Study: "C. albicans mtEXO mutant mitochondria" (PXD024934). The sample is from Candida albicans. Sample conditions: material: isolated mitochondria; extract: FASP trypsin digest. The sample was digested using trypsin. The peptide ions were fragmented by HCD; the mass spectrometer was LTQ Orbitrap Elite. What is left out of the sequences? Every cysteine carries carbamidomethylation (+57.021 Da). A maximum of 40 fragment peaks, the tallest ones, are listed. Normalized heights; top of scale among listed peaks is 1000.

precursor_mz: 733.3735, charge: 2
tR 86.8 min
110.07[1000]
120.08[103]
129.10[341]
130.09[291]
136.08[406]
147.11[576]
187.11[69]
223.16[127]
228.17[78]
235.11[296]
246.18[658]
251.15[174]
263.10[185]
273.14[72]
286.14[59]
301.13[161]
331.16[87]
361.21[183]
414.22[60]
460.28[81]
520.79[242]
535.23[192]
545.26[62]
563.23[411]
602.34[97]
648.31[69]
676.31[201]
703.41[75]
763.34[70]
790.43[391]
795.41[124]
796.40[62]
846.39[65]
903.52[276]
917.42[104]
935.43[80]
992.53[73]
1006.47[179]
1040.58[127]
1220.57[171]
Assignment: DFYHLSTAAVDVK 99%
Modified residues: none
Molecular formula: C67H100N16O21
Calculated mass: 1464.7249 Da
Mass error: +5.1 ppm
Explained intensity: 93%
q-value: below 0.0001
Taxon: Candida albicans
Precursor neutral mass: 1464.732 Da
Labelled peaks:
m/z 147.11: y(1)
m/z 246.18: y(2)
m/z 361.21: y(3)
m/z 460.28: y(4)
m/z 703.41: y(7)
m/z 790.43: y(8)
m/z 903.52: y(9)
m/z 1040.58: y(10)
m/z 520.79: y(10)(2+)
m/z 263.10: b(2)
m/z 563.23: b(4)
m/z 676.31: b(5)
m/z 763.34: b(6)
m/z 935.43: b(8)
m/z 1006.47: b(9)
m/z 1220.57: b(11)
m/z 129.10: y(1)-18
m/z 130.09: y(1)-17
m/z 228.17: y(2)-18
m/z 846.39: b(7)-18
m/z 917.42: b(8)-18
m/z 235.11: a(2)
m/z 535.23: a(4)
m/z 223.16: int HL-28
m/z 251.15: int HL
m/z 273.14: int YH-28
m/z 286.14: int AVD
m/z 301.13: int YH
m/z 331.16: int STAA
m/z 414.22: int YHL
m/z 110.07: imm(H)
m/z 120.08: imm(F)
m/z 136.08: imm(Y)